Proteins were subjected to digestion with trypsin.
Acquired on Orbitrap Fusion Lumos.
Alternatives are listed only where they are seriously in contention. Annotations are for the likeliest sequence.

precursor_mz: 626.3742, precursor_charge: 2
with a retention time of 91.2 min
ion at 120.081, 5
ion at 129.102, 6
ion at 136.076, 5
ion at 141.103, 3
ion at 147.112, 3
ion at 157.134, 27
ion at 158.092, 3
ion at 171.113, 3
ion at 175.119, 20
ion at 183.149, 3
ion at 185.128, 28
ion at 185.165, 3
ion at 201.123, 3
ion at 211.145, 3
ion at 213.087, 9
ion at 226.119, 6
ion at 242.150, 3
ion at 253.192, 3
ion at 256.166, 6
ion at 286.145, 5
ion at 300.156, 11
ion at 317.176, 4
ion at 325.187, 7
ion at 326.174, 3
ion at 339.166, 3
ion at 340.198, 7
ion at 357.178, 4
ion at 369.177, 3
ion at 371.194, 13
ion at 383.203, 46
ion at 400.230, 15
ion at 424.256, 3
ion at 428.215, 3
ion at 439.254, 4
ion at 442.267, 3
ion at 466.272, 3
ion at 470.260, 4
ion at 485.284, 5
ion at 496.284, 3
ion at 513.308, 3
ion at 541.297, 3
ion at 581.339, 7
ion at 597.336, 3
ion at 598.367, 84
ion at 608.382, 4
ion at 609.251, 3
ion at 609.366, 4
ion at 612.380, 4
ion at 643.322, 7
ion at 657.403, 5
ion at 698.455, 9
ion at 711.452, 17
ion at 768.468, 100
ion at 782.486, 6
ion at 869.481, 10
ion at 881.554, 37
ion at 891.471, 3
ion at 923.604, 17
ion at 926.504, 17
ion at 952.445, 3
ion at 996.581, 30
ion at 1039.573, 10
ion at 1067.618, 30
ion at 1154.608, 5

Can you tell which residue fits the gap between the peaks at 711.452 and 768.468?
Observed difference: 57.016. Matching residue: glycine (G). Residue mass: 57.021.

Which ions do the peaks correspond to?
175.119: y1; 598.367: y5; 711.452: y6; 768.468: y7; 881.554: y8; 996.581: y9; 1067.618: y10; 185.128: b2; 256.166: b3; 371.194: b4; 541.297: b6; 158.092: y1-NH3; 581.339: y5-NH3; 466.272: b5-H2O; 157.134: a2; 171.113: int LG; 183.149: int LP-CO; 211.145: int LP; 300.156: int LAN(+0.98); 325.187: int PIN; 357.178: int AN(+0.98)LG; 424.256: int PINV

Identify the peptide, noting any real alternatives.
ALAN(+0.98)LGLPINVR - almost certain, 99%

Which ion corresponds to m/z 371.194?
Ion: b4. m/z: 371.194. Corresponds to the first 4 residues (ALAN), charge 1+.